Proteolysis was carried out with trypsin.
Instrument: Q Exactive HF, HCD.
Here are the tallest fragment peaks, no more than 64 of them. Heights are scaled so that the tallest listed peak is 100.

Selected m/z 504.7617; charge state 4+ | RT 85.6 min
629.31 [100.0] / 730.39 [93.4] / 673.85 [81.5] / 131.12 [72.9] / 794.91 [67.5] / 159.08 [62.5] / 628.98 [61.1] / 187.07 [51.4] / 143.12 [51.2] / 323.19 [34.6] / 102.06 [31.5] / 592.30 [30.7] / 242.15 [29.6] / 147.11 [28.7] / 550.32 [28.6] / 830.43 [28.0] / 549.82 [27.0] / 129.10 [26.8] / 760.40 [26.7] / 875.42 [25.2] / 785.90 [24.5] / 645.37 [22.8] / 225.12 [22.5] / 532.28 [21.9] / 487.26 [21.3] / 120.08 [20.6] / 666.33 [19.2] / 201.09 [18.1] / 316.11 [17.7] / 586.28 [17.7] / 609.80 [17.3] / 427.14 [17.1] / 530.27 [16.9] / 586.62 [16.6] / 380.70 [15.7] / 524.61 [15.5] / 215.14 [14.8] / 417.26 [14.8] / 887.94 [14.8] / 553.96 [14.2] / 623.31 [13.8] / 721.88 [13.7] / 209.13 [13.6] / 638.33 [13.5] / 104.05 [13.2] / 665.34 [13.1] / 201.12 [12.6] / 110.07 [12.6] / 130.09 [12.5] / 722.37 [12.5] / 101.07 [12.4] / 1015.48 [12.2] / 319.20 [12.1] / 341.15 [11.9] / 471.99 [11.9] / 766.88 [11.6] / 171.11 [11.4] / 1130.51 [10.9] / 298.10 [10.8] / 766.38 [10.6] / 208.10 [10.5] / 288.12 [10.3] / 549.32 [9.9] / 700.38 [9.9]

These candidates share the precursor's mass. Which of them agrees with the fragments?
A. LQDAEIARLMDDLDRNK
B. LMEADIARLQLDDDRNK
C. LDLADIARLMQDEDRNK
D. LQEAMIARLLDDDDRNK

A: LQDAEIARLMDDLDRNK.

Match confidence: firm, 99%
Fragment annotation: y12(2+) = 730.39 | y11(2+) = 673.85 | y13(2+) = 794.91 | DA-CO internal = 159.08 | DA internal = 187.07 | y5(2+) = 323.19 | immonium E = 102.06 | y15(3+) = 592.30 | b2 = 242.15 | y1 = 147.11 | y14(2+) = 830.43 | y1-H2O = 129.10 | y6 = 760.40 | y7 = 875.42 | y13-H2O(2+) = 785.90 | y5 = 645.37 | b2-NH3 = 225.12 | y4 = 532.28 | y12(3+) = 487.26 | AE internal = 201.09 | DAE internal = 316.11 | y13(3+) = 530.27 | y6(2+) = 380.70 | y3 = 417.26 | y15(2+) = 887.94 | y14(3+) = 553.96 | y12-NH3(2+) = 721.88 | y3(2+) = 209.13 | y10(2+) = 638.33 | immonium M = 104.05 | y11-NH3(2+) = 665.34 | y1-NH3 = 130.09 | immonium Q = 101.07 | DAE-H2O internal = 298.10